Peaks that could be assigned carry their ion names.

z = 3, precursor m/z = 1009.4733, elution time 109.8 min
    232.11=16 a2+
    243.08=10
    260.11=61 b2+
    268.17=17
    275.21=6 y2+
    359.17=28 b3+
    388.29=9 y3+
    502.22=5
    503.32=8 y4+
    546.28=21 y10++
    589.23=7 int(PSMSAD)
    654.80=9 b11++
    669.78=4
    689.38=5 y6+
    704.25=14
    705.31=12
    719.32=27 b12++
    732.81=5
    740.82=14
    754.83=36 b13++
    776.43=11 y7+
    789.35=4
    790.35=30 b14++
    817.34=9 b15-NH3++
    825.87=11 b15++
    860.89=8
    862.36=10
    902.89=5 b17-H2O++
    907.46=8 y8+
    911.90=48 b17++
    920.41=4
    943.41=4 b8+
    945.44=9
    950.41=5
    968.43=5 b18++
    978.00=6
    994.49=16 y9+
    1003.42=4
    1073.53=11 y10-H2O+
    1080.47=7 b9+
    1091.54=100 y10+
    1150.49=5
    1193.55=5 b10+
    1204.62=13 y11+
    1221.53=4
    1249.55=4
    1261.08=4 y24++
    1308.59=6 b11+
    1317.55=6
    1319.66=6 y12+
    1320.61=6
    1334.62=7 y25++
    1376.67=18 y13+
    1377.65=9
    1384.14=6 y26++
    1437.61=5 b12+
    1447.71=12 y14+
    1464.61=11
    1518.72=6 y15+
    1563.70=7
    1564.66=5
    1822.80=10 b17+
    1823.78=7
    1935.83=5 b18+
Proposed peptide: VC(cam)VFGDQHHLDEAAAGDIPSMSADDLKK (almost certain, 99%)
PTMs: carbamidomethylation on C2
Monoisotopic mass: 3025.3910 Da
Cleavages seen: 21 of 27
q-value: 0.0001
Neutral mass: 3025.398 Da
Residues the ladder does not order: V1-C2, G5-H8, A23-D24

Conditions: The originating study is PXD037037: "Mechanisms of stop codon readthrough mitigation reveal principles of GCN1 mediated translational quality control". The study covers Caenorhabditis elegans and Homo sapiens. Proteolytic enzyme: trypsin. How were the spectra acquired? On Q Exactive HF, using HCD.